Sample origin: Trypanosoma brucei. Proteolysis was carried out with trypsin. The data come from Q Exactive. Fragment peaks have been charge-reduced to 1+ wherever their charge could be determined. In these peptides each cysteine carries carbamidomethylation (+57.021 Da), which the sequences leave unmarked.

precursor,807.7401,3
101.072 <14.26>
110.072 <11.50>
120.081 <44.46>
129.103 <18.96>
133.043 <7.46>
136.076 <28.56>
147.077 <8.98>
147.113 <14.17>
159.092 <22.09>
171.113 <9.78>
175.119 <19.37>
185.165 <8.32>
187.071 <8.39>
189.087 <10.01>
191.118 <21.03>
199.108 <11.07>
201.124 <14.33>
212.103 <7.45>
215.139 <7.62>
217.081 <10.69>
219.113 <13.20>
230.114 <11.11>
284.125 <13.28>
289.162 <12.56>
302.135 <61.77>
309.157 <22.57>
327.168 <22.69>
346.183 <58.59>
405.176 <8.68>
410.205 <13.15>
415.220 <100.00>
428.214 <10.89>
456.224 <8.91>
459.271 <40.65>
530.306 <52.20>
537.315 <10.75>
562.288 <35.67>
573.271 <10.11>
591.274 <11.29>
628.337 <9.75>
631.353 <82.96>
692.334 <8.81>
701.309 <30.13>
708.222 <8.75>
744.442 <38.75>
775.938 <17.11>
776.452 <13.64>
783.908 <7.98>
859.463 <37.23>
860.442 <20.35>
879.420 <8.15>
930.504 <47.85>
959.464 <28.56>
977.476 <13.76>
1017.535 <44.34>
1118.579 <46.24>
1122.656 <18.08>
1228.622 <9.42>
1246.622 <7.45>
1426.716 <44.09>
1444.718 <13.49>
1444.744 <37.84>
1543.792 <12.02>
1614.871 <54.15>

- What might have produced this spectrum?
  #1 AFGESVTWVPTQTSADLTAIGGGR (very strong, 99%)

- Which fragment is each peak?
  y1 = 175.119, y3 = 289.162, y4 = 346.183, y5 = 459.271, y6 = 530.306, y7 = 631.353, y8 = 744.442, y9 = 859.463, y10 = 930.504, y11 = 1017.535, y12 = 1118.579, y13 = 1246.622, y15 = 1444.744, y16 = 1543.792, b2 = 219.113, b4 = 405.176, b6 = 591.274, b7 = 692.334, b9 = 977.476, y13-18 = 1228.622, y15-18 = 1426.716, b6-18 = 573.271, b9-18 = 959.464, a2 = 191.118, int. IG = 171.113, int. GE = 187.071, int. TS = 189.087, int. PT = 199.108, int. VT = 201.124, int. TQ-18 = 212.103, int. LT = 215.139, int. ES = 217.081, int. TQ = 230.114, int. PTQ-18 = 309.157, int. PTQ = 327.168, int. PTQT = 428.214, Q immonium = 101.072, F immonium = 120.081, W immonium = 159.092

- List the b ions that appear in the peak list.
  b2, b4, b6, b7 and b9.

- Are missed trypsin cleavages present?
  None.

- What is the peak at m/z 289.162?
  What appears at m/z 289.162 is y3, namely the last 3 residues (GGR), charge 1+.

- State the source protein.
  Protein kinase A regulatory subunit (Tb11.02.2210, Q385V6), residues 177 to 200.